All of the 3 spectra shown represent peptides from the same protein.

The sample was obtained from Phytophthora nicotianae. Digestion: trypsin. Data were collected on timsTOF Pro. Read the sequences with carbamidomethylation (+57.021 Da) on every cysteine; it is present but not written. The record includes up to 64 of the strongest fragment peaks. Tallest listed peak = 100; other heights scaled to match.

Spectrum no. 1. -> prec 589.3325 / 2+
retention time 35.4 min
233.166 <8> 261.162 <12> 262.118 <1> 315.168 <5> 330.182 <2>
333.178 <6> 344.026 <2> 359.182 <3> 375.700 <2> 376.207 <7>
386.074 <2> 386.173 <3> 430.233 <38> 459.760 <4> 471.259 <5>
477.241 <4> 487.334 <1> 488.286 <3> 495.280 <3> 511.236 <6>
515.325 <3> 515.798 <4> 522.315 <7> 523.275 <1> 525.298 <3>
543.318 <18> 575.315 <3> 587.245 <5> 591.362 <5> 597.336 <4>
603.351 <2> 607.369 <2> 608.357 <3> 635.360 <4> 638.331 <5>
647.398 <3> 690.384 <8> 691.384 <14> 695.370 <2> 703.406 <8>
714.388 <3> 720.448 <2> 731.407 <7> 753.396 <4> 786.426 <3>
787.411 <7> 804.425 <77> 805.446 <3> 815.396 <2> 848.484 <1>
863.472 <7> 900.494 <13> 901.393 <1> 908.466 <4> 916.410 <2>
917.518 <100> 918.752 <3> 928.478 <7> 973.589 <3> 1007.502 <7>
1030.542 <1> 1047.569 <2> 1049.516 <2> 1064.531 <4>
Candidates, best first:
* FILNFIPEGK - 99%
Assignments:
233.166 <8> [a2] 261.162 <12> [b2] 262.118 <1> [internal NF] 315.168 <5> [y3-H2O] 330.182 <2> [?]
333.178 <6> [y3] 344.026 <2> [?] 359.182 <3> [?] 375.700 <2> [?] 376.207 <7> [?]
386.074 <2> [?] 386.173 <3> [?] 430.233 <38> [y4] 459.760 <4> [?] 471.259 <5> [b4-NH3]
477.241 <4> [?] 487.334 <1> [?] 488.286 <3> [b4] 495.280 <3> [?] 511.236 <6> [?]
515.325 <3> [?] 515.798 <4> [y9^2+] 522.315 <7> [?] 523.275 <1> [?] 525.298 <3> [y5-H2O]
543.318 <18> [y5] 575.315 <3> [?] 587.245 <5> [?] 591.362 <5> [?] 597.336 <4> [?]
603.351 <2> [?] 607.369 <2> [?] 608.357 <3> [?] 635.360 <4> [b5] 638.331 <5> [?]
647.398 <3> [?] 690.384 <8> [y6] 691.384 <14> [?] 695.370 <2> [?] 703.406 <8> [?]
714.388 <3> [?] 720.448 <2> [?] 731.407 <7> [b6-NH3] 753.396 <4> [?] 786.426 <3> [y7-H2O]
787.411 <7> [y7-NH3] 804.425 <77> [y7] 805.446 <3> [?] 815.396 <2> [?] 848.484 <1> [?]
863.472 <7> [?] 900.494 <13> [y8-NH3] 901.393 <1> [?] 908.466 <4> [?] 916.410 <2> [?]
917.518 <100> [y8] 918.752 <3> [?] 928.478 <7> [?] 973.589 <3> [?] 1007.502 <7> [?]
1030.542 <1> [?] 1047.569 <2> [?] 1049.516 <2> [?] 1064.531 <4> [?]

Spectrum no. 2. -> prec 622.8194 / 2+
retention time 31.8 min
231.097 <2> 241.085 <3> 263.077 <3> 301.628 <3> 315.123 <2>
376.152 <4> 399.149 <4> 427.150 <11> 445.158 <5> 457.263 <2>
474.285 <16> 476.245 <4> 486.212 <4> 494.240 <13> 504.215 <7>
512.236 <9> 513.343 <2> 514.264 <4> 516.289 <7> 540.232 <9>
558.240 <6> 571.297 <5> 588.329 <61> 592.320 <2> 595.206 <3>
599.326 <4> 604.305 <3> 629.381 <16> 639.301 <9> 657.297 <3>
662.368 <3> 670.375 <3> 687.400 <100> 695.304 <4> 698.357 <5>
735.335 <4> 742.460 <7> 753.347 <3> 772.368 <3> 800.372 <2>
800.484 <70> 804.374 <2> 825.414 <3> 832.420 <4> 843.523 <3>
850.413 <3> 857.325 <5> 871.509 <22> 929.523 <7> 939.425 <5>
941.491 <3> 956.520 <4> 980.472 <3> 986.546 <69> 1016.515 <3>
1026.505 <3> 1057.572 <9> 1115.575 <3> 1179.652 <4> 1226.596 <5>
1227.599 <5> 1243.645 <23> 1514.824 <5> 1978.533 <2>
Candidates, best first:
* EEGEIVNWLR - 99%
Assignments:
231.097 <2> [a2] 241.085 <3> [b2-H2O] 263.077 <3> [?] 301.628 <3> [?] 315.123 <2> [?]
376.152 <4> [?] 399.149 <4> [?] 427.150 <11> [b4-H2O] 445.158 <5> [b4] 457.263 <2> [y3-NH3]
474.285 <16> [y3] 476.245 <4> [?] 486.212 <4> [?] 494.240 <13> [?] 504.215 <7> [?]
512.236 <9> [?] 513.343 <2> [?] 514.264 <4> [?] 516.289 <7> [?] 540.232 <9> [b5-H2O]
558.240 <6> [b5] 571.297 <5> [y4-NH3] 588.329 <61> [y4] 592.320 <2> [?] 595.206 <3> [?]
599.326 <4> [?] 604.305 <3> [?] 629.381 <16> [?] 639.301 <9> [b6-H2O] 657.297 <3> [?]
662.368 <3> [?] 670.375 <3> [y5-NH3] 687.400 <100> [y5] 695.304 <4> [?] 698.357 <5> [?]
735.335 <4> [?] 742.460 <7> [?] 753.347 <3> [b7-H2O] 772.368 <3> [?] 800.372 <2> [?]
800.484 <70> [y6] 804.374 <2> [?] 825.414 <3> [?] 832.420 <4> [?] 843.523 <3> [?]
850.413 <3> [?] 857.325 <5> [?] 871.509 <22> [?] 929.523 <7> [y7] 939.425 <5> [b8-H2O]
941.491 <3> [?] 956.520 <4> [?] 980.472 <3> [?] 986.546 <69> [y8] 1016.515 <3> [?]
1026.505 <3> [?] 1057.572 <9> [?] 1115.575 <3> [y9] 1179.652 <4> [?] 1226.596 <5> [?]
1227.599 <5> [?] 1243.645 <23> [?] 1514.824 <5> [?] 1978.533 <2> [?]

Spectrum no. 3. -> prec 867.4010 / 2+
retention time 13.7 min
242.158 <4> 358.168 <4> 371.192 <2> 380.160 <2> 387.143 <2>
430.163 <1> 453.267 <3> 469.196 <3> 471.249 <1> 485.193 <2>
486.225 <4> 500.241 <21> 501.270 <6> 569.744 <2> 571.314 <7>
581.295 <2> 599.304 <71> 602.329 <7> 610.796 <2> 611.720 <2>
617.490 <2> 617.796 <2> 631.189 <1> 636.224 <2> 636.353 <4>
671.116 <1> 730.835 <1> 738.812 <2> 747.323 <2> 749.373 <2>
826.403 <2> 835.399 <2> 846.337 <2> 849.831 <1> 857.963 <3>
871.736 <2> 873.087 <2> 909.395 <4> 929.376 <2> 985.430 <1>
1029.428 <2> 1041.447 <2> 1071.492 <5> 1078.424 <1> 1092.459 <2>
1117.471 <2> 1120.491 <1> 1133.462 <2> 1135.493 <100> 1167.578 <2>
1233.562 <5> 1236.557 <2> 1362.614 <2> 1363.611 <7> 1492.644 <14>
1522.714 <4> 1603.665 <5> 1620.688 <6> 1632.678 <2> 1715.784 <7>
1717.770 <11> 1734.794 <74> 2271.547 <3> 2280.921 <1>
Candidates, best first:
* IQEEVPECM(ox)TPTQR - 99%
Assignments:
242.158 <4> [?] 358.168 <4> [?] 371.192 <2> [b3] 380.160 <2> [?] 387.143 <2> [?]
430.163 <1> [?] 453.267 <3> [?] 469.196 <3> [?] 471.249 <1> [?] 485.193 <2> [?]
486.225 <4> [?] 500.241 <21> [b4] 501.270 <6> [y4] 569.744 <2> [?] 571.314 <7> [a5]
581.295 <2> [b5-H2O] 599.304 <71> [b5] 602.329 <7> [y5] 610.796 <2> [?] 611.720 <2> [?]
617.490 <2> [?] 617.796 <2> [?] 631.189 <1> [?] 636.224 <2> [?] 636.353 <4> [?]
671.116 <1> [?] 730.835 <1> [?] 738.812 <2> [?] 747.323 <2> [?] 749.373 <2> [y6]
826.403 <2> [?] 835.399 <2> [p-CH4SO^2+] 846.337 <2> [?] 849.831 <1> [?] 857.963 <3> [?]
871.736 <2> [?] 873.087 <2> [?] 909.395 <4> [y7] 929.376 <2> [?] 985.430 <1> [b8]
1029.428 <2> [?] 1041.447 <2> [?] 1071.492 <5> [y9-CH4SO] 1078.424 <1> [?] 1092.459 <2> [?]
1117.471 <2> [y9-H2O] 1120.491 <1> [?] 1133.462 <2> [?] 1135.493 <100> [y9] 1167.578 <2> [?]
1233.562 <5> [?] 1236.557 <2> [?] 1362.614 <2> [?] 1363.611 <7> [y11] 1492.644 <14> [y12]
1522.714 <4> [?] 1603.665 <5> [y13-NH3] 1620.688 <6> [y13] 1632.678 <2> [?] 1715.784 <7> [?]
1717.770 <11> [?] 1734.794 <74> [?] 2271.547 <3> [?] 2280.921 <1> [?]

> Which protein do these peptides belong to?
Uncharacterized protein (AM587_10017134, W2H2S4).

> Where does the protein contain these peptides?
FILNFIPEGK (273-282), EEGEIVNWLR (293-302), IQEEVPECMTPTQR (303-316).

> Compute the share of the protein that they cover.
The peptides cover 34 of the 445 residues, i.e. 8%.